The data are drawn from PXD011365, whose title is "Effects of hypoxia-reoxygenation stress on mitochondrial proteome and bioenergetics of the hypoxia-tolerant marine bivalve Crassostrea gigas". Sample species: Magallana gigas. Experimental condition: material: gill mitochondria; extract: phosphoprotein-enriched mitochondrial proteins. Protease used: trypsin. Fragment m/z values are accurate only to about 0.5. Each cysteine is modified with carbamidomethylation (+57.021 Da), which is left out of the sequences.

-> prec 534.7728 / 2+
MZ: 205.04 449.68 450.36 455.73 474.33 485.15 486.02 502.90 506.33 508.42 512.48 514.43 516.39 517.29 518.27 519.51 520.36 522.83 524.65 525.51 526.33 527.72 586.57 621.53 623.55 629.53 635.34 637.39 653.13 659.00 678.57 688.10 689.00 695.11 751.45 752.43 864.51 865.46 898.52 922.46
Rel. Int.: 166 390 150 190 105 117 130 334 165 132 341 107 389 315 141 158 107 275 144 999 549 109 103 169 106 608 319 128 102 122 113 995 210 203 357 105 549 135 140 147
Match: GM(ox)INYDLVK
P(correct): 99%
Modifications: oxidation on M2; Chemical formula: C47H77N11O15S; Mass error: -1.0 ppm; Precursor neutral mass: 1067.531 Da; Residues the ladder does not order: D6-V8
Peak assignments:
m/z 474.33: y4
m/z 637.39: y5 +Y
m/z 751.45: y6 +N
m/z 864.51: y7 +I
m/z 506.33: y8++ +M(ox)
m/z 205.04: b2 +GM(ox)
m/z 922.46: b8
m/z 525.51: precursor-H2O++
m/z 752.43: y6 13C
m/z 865.46: y7 13C